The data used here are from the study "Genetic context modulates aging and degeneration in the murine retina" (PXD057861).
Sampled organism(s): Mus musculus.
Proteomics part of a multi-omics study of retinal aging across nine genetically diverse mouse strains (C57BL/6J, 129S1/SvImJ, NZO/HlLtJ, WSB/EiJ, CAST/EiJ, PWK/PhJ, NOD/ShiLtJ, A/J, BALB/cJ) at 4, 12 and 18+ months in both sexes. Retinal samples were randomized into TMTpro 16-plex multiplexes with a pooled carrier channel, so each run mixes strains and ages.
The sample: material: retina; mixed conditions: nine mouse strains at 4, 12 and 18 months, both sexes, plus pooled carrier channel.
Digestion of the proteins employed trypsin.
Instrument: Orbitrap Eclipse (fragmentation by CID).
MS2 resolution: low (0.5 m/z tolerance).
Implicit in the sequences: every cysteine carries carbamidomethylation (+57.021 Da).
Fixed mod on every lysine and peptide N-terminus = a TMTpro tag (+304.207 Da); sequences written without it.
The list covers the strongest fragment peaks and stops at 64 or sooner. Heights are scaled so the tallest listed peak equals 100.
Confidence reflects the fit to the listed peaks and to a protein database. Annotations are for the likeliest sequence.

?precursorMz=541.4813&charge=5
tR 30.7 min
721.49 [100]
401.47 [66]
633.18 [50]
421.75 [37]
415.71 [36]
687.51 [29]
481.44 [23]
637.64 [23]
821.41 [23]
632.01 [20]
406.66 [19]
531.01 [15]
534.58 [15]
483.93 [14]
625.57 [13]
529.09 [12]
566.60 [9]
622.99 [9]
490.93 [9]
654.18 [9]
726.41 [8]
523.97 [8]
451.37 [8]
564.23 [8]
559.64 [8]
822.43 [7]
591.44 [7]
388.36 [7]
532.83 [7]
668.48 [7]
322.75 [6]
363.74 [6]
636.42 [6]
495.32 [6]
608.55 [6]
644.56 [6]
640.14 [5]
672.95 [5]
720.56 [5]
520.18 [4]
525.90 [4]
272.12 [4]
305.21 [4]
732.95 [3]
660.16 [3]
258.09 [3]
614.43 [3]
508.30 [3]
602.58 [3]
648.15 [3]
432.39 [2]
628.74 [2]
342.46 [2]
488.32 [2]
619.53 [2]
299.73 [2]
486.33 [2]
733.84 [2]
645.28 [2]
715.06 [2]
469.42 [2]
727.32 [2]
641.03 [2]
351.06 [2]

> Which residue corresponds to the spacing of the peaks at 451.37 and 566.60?
The match is aspartate (D): gap 115.23, residue mass 115.03.

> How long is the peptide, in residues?
Residues: 15.

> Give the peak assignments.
[(721.49, "y9^2+ or y13^3+"), (415.71, "b5^2+"), (687.51, "y12^3+"), (481.44, "y9^3+"), (632.01, "b6^2+"), (625.57, "y10^3+"), (566.60, "y2"), (726.41, "y3"), (451.37, "y1"), (591.44, "y7^2+"), (644.56, "b3"), (672.95, "y8^2+"), (727.32, "y3 13C")]

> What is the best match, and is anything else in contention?
  THTGEKPYACSHCDK (confidence 0.99)

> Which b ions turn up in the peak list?
b3, b5 and b6.

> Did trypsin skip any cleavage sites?
No site was missed.

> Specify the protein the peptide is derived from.
Transcriptional repressor CTCF (Ctcf, Q61164), residues 516 to 530.